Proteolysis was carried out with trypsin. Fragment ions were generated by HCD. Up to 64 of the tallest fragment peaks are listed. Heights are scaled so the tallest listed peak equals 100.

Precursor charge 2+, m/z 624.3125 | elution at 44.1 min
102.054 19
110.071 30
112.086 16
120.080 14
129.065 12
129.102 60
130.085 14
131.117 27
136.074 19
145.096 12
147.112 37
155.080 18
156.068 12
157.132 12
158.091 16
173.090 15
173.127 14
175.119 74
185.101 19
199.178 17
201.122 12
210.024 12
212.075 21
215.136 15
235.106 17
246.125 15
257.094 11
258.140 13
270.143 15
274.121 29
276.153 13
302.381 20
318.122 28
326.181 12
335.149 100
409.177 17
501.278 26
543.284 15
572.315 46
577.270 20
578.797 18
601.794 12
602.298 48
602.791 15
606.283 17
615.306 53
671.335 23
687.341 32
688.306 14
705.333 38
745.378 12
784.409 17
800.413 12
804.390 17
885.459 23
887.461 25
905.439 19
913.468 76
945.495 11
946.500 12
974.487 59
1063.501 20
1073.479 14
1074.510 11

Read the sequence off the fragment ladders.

At charge 2+, a precursor m/z of 624.3125 gives a neutral mass of 1246.610 Da.

With water plus a proton (19.018) as the starting point, the y ladder from the C-terminus reads:
y1 175.119: +156.101 = R
y2 335.149: +160.030 = C(+57.02)
y4 577.270: +242.121 = maybe E + L/I, or K + N, or N + Q; order not shown
y5 705.333: +128.063 = Q
y6 804.390: +99.057 = V
y7 905.439: +101.049 = T
y9 1063.501: +158.062 = maybe A + S, or G + T; order not shown
From the last y ion up to MH+: 184.12 = maybe A + L/I; order not shown

b series read N-terminus first; origin at a proton (1.007):
b? 185.101: +184.094 = maybe P + S; order not shown
b? 543.284: +358.183 = a gap (residues unknown)
b? 671.335: +128.051 = Q
b? 784.409: +113.074 = L/I
b? 913.468: +129.059 = E
b? 1073.479: +160.011 = C(+57.02)
Taking water and the last b ion from MH+ leaves 156.13 = R

Sequence with mass gaps: [184.094 Da][158.062 Da]TVQLEC[Carbamidomethyl]R. Mass does not tell L from I, so L stands for either.

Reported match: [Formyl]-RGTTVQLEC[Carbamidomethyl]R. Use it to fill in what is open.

184.094 = [Formyl]-R (calculated 184.096)
158.062 = GT (calculated 158.069)
The whole peptide comes to 1246.609 Da, against 1246.610 measured.

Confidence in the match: 85%
Peaks accounted for:
102.054	immonium E
112.086	immonium R-NH3
158.091	y1-NH3
173.127	internal-TV-CO
175.119	y1
185.101	b1
201.122	internal-TV
318.122	y2-NH3
335.149	y2
543.284	b5
577.270	y4
615.306	prec-H2O^2
671.335	b6
687.341	y5-H2O
688.306	y5-NH3
705.333	y5
784.409	b7
804.390	y6
885.459	a8
887.461	y7-H2O
905.439	y7
913.468	b8
1063.501	y9
1073.479	b9